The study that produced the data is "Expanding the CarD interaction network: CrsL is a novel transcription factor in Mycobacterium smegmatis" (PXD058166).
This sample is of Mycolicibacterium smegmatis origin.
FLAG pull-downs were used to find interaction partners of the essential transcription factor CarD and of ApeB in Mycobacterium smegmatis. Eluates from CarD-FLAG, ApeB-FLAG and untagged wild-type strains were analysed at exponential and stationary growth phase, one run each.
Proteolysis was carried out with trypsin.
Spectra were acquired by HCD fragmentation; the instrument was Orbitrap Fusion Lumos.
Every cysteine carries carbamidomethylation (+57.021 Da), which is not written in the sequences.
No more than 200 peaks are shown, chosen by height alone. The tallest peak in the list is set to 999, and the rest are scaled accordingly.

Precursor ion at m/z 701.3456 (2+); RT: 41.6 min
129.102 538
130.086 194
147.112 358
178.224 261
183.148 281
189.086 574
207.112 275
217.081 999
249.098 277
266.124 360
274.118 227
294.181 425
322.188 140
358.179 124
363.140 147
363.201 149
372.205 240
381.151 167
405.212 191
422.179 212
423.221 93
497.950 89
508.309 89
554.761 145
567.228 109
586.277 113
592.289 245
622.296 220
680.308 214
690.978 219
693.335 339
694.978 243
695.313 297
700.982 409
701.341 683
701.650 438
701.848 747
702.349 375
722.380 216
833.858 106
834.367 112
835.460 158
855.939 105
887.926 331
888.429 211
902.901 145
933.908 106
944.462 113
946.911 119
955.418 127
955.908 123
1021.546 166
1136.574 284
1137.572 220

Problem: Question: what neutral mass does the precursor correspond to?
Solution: M = (m/z − 1.00728) × 2 = 1400.677 Da.

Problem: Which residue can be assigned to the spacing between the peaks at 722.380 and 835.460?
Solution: gap=113.080; residue=leucine or isoleucine (L/I); residue mass=113.084

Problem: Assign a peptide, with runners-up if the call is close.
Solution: HQDWLNGKEFK
How sure: 99%

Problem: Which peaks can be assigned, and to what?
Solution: 129.10 (y1-H2O); 130.09 (y1-NH3); 147.11 (y1); 249.10 (b2-NH3); 266.12 (b2); 294.18 (y2); 363.14 (b3-H2O); 381.15 (b3); 405.21 (y3-H2O); 423.22 (y3); 554.76 (b9^2); 567.23 (b4); 680.31 (b5); 722.38 (y6); 835.46 (y7); 1021.55 (y8); 1136.57 (y9); 1137.57 (y9 M+1)

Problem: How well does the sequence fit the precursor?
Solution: The theoretical m/z is 701.3491, which gives an error of -5.0 ppm.

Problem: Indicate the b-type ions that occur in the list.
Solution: b2, b3, b4, b5 and b9.

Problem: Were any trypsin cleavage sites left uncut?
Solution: The peptide has 1, after K8.